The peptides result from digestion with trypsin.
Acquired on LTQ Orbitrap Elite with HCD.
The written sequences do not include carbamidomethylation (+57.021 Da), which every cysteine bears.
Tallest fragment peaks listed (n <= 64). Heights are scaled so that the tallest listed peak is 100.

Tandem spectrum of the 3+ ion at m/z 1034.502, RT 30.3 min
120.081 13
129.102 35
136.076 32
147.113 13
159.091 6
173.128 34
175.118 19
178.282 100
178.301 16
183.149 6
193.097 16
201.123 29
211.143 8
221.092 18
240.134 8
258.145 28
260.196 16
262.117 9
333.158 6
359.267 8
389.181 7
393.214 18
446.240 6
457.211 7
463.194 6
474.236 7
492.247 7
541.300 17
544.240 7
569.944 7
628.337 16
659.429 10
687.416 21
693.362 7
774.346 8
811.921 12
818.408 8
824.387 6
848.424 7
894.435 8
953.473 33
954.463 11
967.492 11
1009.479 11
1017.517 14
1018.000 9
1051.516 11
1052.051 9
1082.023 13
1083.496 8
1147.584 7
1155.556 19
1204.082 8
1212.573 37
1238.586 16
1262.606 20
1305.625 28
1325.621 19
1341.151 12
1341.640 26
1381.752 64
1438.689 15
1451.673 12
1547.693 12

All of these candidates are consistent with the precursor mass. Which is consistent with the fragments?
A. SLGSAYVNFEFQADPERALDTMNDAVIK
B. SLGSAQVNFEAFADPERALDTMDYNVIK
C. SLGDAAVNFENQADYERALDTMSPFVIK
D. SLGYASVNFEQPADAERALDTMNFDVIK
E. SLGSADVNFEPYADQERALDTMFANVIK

D, namely SLGYASVNFEQPADAERALDTMNFDVIK.

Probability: 0.99
Identified fragments: imm. F at 120.081, y1-18 at 129.102, imm. Y at 136.076, y1 at 147.113, a2 at 173.128, b2 at 201.123, b3-18 at 240.134, b3 at 258.145, y2 at 260.196, y3 at 359.267, b5-18 at 474.236, b5 at 492.247, y14^2 at 811.921, y7-18 at 848.424, y17^2 at 953.473, y8 at 967.492, y18^2 at 1017.517, y19^2 at 1082.023, y20^2 at 1155.556, y21-17^2 at 1204.082, y21^2 at 1212.573, y23^2 at 1305.625, y24^2 at 1341.151